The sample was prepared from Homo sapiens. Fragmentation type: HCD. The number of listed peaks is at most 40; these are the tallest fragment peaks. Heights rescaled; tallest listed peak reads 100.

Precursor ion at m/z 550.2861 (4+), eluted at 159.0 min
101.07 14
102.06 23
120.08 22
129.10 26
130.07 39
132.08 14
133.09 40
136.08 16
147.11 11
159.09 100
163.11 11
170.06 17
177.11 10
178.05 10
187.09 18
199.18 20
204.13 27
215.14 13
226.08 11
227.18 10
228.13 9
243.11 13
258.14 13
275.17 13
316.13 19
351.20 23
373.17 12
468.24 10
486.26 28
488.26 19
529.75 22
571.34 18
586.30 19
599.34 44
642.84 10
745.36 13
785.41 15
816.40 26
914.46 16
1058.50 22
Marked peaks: [(101.07, "Q immonium"), (102.06, "E immonium"), (120.08, "F immonium"), (129.10, "y1-H2O+"), (147.11, "y1+"), (159.09, "W immonium"), (187.09, "b3++"), (199.18, "internal LI-CO"), (204.13, "y2+"), (227.18, "internal LI"), (228.13, "internal LN"), (243.11, "internal NQ"), (258.14, "b2+"), (316.13, "internal WE"), (351.20, "y3+"), (373.17, "b3+"), (468.24, "b4-H2O+"), (486.26, "b4+"), (488.26, "y4+"), (529.75, "y9++"), (571.34, "a5+"), (586.30, "y10++"), (599.34, "b5+"), (642.84, "y11++"), (745.36, "y6+"), (785.41, "b6+"), (816.40, "y7+"), (914.46, "b7+"), (1058.50, "y9+")]
Hits:
1. KEDLIWELLNQAQEHFGK | near certain, 99%
Modifications: none | Calculated monoisotopic mass: 2197.1168 Da | Explained intensity: 76% | Bonds covered: 14 of 17 | Protein match: Serotransferrin (TF, P02787) | Organism: Homo sapiens | Residues whose order the peaks leave open: K1-E2, N10-Q11, Q13-E14